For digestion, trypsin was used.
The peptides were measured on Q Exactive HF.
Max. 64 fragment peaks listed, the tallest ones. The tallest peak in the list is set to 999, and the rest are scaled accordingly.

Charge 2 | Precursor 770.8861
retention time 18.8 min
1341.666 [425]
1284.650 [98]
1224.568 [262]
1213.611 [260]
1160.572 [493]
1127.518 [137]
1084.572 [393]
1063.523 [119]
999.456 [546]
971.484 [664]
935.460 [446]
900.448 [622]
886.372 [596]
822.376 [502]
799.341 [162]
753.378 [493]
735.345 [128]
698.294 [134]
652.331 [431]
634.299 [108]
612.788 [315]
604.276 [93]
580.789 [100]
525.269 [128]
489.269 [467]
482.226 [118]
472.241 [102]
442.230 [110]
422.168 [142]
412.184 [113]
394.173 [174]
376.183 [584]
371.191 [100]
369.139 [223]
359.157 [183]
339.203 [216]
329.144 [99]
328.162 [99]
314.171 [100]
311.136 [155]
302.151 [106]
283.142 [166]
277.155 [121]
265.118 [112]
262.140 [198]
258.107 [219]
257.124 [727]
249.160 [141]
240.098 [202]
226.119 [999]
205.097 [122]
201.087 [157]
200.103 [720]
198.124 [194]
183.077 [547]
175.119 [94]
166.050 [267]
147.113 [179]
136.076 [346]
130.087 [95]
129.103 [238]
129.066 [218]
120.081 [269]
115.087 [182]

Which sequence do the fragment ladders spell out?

For precursor m/z 770.8861 and charge 2+: neutral mass 1539.758 Da.

The y series goes from the C-terminus, and its starting value is water plus a proton (19.018):
y1 147.113: +128.095 = K
y2 262.140: +115.027 = D
y3 376.183: +114.043 = N
y4 489.269: +113.086 = L/I
y5 652.331: +163.062 = Y
y6 753.378: +101.047 = T
y7 900.448: +147.070 = F
y8 971.484: +71.036 = A
y9 1084.572: +113.088 = L/I
y10 1213.611: +129.039 = E
y11 1284.650: +71.039 = A
y12 1341.666: +57.016 = G
MH+ minus the last y ion: 199.10 = possibly A + Q

b-ion ladder, read starting at the N-terminus, from a single proton (1.007):
b2 200.103: +199.096 = possibly A + Q
b3 257.124: +57.021 = G
b4 328.162: +71.038 = A

From these steps alone: <199.096>GAELAFTYLNDK. L stands for leucine or isoleucine, which have the same mass.

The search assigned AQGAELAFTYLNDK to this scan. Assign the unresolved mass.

199.096 Da is AQ, whose residues add up to 199.096.
Whole peptide: calculated 1539.757 Da, measured 1539.758.

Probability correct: 99%
Matched peaks: y1 147.113 | y2 262.140 | y3 376.183 | y4 489.269 | y5 652.331 | y6 753.378 | y7 900.448 | y8 971.484 | y9 1084.572 | y10 1213.611 | y11 1284.650 | y12 1341.666 | b2 200.103 | b3 257.124 | b4 328.162 | y1-H2O 129.103 | y1-NH3 130.087 | y3-NH3 359.157 | y4-NH3 472.241 | b2-NH3 183.077 | b3-NH3 240.098 | b4-NH3 311.136 | int GA 129.066 | int AE 201.087 | int YL-CO 249.160 | int GAE 258.107 | int TY 265.118 | int YL 277.155 | int AEL 314.171 | int GAEL 371.191 | int FTY 412.184 | int FTYL 525.269 | immonium F 120.081 | immonium Y 136.076